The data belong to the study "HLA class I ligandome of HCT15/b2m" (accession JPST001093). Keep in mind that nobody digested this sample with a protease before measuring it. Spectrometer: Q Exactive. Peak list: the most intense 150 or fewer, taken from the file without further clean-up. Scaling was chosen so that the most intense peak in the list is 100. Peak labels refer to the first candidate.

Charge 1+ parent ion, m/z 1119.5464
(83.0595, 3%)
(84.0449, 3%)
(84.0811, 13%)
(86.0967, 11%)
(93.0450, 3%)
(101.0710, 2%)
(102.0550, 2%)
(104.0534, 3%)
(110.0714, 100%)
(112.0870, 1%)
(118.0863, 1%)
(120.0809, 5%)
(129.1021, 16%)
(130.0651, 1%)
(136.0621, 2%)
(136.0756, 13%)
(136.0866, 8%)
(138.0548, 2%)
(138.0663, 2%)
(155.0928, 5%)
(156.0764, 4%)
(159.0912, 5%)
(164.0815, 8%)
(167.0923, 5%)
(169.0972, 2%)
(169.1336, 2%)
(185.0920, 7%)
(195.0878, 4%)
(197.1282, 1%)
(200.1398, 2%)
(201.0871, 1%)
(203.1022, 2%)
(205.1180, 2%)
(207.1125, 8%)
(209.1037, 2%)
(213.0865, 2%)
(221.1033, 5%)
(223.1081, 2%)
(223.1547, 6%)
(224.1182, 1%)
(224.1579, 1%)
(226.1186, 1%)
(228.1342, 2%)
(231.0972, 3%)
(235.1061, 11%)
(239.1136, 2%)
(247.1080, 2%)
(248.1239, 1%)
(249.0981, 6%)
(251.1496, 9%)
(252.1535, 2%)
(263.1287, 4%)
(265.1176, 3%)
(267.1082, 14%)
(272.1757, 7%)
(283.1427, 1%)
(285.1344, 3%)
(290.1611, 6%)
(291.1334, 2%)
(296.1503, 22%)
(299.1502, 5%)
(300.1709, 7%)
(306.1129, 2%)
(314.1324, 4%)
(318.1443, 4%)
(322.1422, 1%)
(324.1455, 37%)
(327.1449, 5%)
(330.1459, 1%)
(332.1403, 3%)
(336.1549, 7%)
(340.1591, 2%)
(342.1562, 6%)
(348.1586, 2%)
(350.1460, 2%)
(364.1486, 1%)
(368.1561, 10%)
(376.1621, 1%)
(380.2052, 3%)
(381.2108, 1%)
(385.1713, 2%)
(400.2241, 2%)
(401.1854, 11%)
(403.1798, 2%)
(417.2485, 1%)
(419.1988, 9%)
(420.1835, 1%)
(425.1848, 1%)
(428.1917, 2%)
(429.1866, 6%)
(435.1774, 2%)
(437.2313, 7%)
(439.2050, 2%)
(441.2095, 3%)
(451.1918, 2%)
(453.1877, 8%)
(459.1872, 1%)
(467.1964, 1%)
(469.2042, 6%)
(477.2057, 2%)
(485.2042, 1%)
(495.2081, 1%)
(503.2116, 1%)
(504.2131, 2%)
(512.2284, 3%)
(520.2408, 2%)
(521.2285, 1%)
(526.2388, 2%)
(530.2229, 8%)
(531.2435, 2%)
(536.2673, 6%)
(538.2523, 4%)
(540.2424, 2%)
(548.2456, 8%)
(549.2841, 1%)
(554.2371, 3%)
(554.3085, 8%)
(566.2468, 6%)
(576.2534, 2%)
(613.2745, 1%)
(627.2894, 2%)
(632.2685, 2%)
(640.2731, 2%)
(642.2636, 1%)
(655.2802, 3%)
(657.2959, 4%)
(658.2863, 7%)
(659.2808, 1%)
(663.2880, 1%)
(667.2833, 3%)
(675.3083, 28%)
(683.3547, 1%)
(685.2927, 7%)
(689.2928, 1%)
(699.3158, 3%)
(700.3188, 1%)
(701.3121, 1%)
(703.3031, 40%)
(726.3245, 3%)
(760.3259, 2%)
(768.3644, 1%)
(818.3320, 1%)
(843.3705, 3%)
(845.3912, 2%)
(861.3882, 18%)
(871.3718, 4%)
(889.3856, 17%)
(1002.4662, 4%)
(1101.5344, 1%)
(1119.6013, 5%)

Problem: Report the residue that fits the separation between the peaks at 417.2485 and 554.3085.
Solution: gap=137.0600; residue=histidine (H); residue mass=137.0589

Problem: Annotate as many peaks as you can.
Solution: y(1) 118.0863; y(3) 417.2485; y(4) 554.3085; y(5) 683.3547; b(2) 235.1061; b(3) 336.1549; b(5) 566.2468; b(6) 703.3031; b(7) 889.3856; b(8) 1002.4662; b(6)-H2O 685.2927; b(7)-H2O 871.3718; a(2) 207.1125; a(5) 538.2523; a(6) 675.3083; a(7) 861.3882; prec-H2O 1101.5344; int TEH-H2O 350.1460; int TEH 368.1561; int EHW-H2O 435.1774; int HWL 437.2313; int EHW 453.1877; int TTEH 469.2042; int YTTE 495.2081; int TEHW 554.2371; E-H2O immonium 84.0449; L/I immonium 86.0967; E immonium 102.0550; H immonium 110.0714; Y immonium 136.0756; W immonium 159.0912

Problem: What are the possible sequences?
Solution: AYTTEHWLV
Estimated probability: 99%

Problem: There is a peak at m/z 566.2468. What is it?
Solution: That peak, m/z 566.2468, is b(5): the first 5 residues (AYTTE), charge 1+.

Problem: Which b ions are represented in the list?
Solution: b2, b3, b5, b6, b7 and b8.

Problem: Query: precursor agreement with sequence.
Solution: The m/z calculates to 1119.5469, so the error is -0.5 ppm.